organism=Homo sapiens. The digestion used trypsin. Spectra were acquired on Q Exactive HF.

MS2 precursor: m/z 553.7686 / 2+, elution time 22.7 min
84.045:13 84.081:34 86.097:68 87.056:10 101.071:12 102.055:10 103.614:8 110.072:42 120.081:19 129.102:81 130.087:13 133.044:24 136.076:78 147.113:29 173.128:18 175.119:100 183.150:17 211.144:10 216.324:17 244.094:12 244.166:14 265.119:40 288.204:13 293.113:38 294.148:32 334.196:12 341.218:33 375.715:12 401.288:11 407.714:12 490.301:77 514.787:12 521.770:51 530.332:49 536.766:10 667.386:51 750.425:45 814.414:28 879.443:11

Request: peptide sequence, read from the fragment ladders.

The precursor has m/z 553.7686 and charge 2+, which gives a neutral mass of 1105.523 Da.

y-ion ladder, read starting at the C-terminus, from H2O plus a proton (19.018):
y1 175.119: +156.101 = R
y2 288.204: +113.085 = L/I
y3 401.288: +113.084 = L/I
y4 530.332: +129.044 = E
y5 667.386: +137.054 = H
y6 814.414: +147.028 = M(+15.99)
Beyond the last y ion, up to the whole peptide (MH+): 292.12 = perhaps E + Y (order unknown)

That gives [gap 292.12]M[+15.9949]HELLR; these steps do not settle the rest. Each L may be isoleucine.

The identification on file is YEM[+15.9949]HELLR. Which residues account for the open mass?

The gap of 292.12 is YE, calculated 292.106.
Peptide mass: 1105.523 Da (calculated).

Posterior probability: 99%
Fragment matches:
mz,ion
84.045,imm(E-H2O)
86.097,imm(L/I)
102.055,imm(E)
110.072,imm(H)
136.076,imm(Y)
175.119,y1
265.119,a2
288.204,y2
293.113,b2
334.196,y5++
375.715,y6-CH4SO++
401.288,y3
407.714,y6++
521.770,parent-CH4SO++
530.332,y4
667.386,y5
750.425,y6-CH4SO
814.414,y6